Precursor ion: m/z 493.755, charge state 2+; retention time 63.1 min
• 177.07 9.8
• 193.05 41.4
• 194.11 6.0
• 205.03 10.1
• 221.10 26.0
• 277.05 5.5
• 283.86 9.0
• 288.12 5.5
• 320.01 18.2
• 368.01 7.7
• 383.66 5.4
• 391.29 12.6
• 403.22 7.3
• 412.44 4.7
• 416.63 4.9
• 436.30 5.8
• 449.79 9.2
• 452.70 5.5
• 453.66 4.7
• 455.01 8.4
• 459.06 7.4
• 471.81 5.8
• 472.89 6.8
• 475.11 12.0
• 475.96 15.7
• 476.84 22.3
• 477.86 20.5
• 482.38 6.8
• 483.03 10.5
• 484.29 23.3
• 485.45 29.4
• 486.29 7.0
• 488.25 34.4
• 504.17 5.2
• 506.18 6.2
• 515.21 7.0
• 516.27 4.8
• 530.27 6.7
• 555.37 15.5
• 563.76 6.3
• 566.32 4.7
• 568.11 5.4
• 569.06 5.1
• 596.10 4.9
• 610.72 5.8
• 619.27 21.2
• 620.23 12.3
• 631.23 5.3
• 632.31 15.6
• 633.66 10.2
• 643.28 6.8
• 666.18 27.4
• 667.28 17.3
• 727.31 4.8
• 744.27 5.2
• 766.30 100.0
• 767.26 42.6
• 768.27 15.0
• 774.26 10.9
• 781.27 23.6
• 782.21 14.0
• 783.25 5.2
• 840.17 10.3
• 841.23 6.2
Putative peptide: GYFDLMIK, 99%
Modifications: none | Formula: C47H71N9O12S | Explained intensity: 36% | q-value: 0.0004 | Observed mass: 985.495 Da | Order taken from the database: G1-Y2
Marked peaks: 391.29 is y3, 504.17 is y4, 619.27 is y5, 766.30 is y6, 383.66 is y6^2, 221.10 is b2, 368.01 is b3, 483.03 is b4, 596.10 is b5, 727.31 is b6, 840.17 is b7, 193.05 is a2, 767.26 is y6 13C, 841.23 is b7 13C

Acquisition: Proteolysis was carried out with trypsin. MS/MS fragmentation: CID. MS2 resolution: low (0.5 m/z tolerance).